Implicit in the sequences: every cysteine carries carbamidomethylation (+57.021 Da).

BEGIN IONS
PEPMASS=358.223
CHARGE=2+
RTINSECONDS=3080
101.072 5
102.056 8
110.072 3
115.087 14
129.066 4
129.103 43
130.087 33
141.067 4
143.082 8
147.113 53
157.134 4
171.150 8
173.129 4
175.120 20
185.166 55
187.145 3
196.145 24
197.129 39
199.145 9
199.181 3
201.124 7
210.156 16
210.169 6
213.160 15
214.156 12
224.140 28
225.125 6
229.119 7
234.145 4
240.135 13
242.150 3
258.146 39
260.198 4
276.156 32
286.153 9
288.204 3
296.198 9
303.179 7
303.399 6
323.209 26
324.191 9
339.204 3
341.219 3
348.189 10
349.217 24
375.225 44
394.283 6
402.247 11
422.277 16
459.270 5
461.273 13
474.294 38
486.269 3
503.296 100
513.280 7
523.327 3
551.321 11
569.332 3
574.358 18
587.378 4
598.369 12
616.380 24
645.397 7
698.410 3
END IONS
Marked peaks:
| m/z | ion |
|---|---|
| 147.113 | y1 +K |
| 375.225 | y3 +LD |
| 474.294 | y4 +V |
| 587.378 | y5 +I |
| 129.066 | b2 +AG |
| 242.150 | b3 +I |
| 341.219 | b4 +V |
| 569.332 | b6 +LD |
| 129.103 | y1-H2O |
| 130.087 | y1-NH3 |
| 224.140 | b3-H2O |
| 323.209 | b4-H2O |
| 551.321 | b6-H2O |
| 101.072 | a2 |
| 214.156 | a3 |
| 349.217 | parent-H2O++ |
Match: AGIVLDK
Assignment confidence: 80%
Measured neutral mass: 714.431 Da

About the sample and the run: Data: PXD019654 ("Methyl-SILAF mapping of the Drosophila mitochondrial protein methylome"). Sample from Drosophila melanogaster. Digest: trypsin. Which fragmentation method? HCD.